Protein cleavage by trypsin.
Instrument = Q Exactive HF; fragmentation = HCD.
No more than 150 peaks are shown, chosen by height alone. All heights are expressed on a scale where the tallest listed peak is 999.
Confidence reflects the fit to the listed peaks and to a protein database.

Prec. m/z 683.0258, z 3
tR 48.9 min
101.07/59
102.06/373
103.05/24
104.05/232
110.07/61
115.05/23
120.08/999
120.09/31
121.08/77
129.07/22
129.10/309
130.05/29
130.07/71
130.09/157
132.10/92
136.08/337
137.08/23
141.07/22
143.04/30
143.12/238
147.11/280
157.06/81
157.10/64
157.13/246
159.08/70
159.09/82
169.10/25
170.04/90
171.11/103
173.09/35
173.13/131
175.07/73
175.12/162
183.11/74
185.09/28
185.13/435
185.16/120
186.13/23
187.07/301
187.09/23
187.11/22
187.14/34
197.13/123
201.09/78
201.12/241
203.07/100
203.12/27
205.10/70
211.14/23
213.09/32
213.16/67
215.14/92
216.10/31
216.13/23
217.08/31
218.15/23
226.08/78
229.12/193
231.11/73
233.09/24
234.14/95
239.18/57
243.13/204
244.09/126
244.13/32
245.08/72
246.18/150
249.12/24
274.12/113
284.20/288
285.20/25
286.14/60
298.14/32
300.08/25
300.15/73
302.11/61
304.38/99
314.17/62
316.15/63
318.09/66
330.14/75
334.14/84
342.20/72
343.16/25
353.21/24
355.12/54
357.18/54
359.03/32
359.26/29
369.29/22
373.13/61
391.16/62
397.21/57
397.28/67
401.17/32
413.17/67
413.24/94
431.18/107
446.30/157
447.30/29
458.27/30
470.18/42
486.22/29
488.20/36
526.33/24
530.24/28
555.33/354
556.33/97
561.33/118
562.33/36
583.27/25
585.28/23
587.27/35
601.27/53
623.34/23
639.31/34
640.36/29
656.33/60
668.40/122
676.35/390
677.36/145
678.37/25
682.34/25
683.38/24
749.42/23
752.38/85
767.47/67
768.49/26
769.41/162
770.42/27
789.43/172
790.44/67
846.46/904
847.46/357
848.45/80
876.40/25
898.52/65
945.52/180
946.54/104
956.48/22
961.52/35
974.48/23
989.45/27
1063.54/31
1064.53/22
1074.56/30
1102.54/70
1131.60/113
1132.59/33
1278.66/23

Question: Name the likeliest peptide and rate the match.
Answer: IAVIENEFGEVGIDDSLVK (prob. 99%)

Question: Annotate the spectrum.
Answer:
- E immonium, 102.06
- F immonium, 120.08
- F immonium 13C, 121.08
- y1-H2O, 129.10
- y1-NH3, 130.09
- internal AV-CO, 143.12
- y1, 147.11
- internal VG, 157.10
- a2, 157.13
- internal GE-CO, 159.08
- internal AV, 171.11
- internal SL-CO, 173.13
- internal DS-CO, 175.07
- internal SL-H2O, 183.11
- b2, 185.13
- internal VI-CO, 185.16
- b2 13C, 186.13
- internal GE, 187.07
- internal SL, 201.12
- internal DS, 203.07
- internal FG, 205.10
- internal VI, 213.16
- y4-NH3++, 215.14
- internal EN-CO, 216.10
- internal EN-H2O, 226.08
- internal EV, 229.12
- internal IE, 243.13
- internal EN, 244.09
- internal IE 13C, 244.13
- y2, 246.18
- b3, 284.20
- b3 13C, 285.20
- internal GEV, 286.14
- internal DSL-H2O, 298.14
- internal DDS-H2O, 300.08
- internal DSL, 316.15
- internal DDS, 318.09
- internal EFG, 334.14
- internal VIE, 342.20
- internal GEVG, 343.16
- internal ENE-H2O, 355.12
- internal IEN, 357.18
- y3, 359.26
- a4, 369.29
- internal ENE, 373.13
- internal NEF, 391.16
- b4, 397.28
- internal GIDD, 401.17
- internal AVIE, 413.24
- internal IDDS, 431.18
- y4, 446.30
- y4 13C, 447.30
- internal IENE, 486.22
- b5, 526.33
- b6-NH3, 623.34
- b6, 640.36
- y6, 676.35
- y6 13C, 677.36
- b7-NH3, 752.38
- b7, 769.41
- y7, 789.43
- y7 13C, 790.44
- y8, 846.46
- y8 13C, 847.46
- y9, 945.52
- y10, 1074.56
- b10, 1102.54
- y12, 1278.66